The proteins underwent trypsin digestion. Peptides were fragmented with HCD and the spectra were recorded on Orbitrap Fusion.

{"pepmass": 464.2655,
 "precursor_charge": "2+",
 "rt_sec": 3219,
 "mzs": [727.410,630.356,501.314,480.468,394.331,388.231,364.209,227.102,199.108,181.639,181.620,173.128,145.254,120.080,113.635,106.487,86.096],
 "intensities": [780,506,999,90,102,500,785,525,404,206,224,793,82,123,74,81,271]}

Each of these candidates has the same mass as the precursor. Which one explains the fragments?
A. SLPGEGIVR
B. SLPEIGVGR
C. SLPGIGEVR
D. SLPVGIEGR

Choose B, SLPEIGVGR.

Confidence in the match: 99%
Interpreted peaks: 86.096 is imm(L/I), 173.128 is a2, 199.108 is PE-CO internal, 227.102 is PE internal, 364.209 is y7(2+), 388.231 is y4, 501.314 is y5, 630.356 is y6, 727.410 is y7